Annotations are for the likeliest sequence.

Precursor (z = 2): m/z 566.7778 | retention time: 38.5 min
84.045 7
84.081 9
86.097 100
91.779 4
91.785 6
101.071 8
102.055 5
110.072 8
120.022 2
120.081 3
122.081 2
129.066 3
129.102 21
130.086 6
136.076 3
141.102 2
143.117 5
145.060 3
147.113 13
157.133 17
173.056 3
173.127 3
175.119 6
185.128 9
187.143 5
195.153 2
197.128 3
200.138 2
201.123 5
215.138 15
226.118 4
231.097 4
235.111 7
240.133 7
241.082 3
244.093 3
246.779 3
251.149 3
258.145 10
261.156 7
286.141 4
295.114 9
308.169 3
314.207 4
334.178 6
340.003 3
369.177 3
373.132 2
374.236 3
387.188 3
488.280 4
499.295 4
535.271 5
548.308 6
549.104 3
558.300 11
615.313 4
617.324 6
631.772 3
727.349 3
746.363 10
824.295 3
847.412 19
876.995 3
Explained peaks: 147.113 = y1 +K, 746.363 = y7, 258.145 = b2 +KE, 387.188 = b3 +E, 129.102 = y1-18, 130.086 = y1-17, 240.133 = b2-18, 369.177 = b3-18, 84.045 = imm E-18, 84.081 = imm K-17, 101.071 = imm Q, 102.055 = imm E
Likeliest peptide: KEEAEAEAQK
Certainty: probable
Close rivals: none in contention
Elemental formula: C46H77N13O20; Error: +0.2 ppm; Bonds covered: 3 of 9; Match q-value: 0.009; Source protein: Sarcoglycan, epsilon (Sgce, F6ULV5); Location: 31-40; Neutral mass: 1131.541 Da; Order taken from the database: K1-E2, A4-Q9

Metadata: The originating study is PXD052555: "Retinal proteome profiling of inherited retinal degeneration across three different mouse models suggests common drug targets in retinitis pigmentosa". The sample derives from Mus musculus. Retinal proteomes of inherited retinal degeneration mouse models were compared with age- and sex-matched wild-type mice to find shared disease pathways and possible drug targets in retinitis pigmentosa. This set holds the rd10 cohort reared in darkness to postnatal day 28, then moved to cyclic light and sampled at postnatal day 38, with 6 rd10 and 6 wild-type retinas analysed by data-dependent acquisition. Recorded for this sample: material: retina; genotype: wild type; health: healthy; time: postnatal day 38; setting: dark rearing to postnatal day 28, then cyclic light rearing for 9 days; sex: female. Digestion of the proteins employed trypsin. Note that the data were acquired on Q Exactive with HCD fragmentation.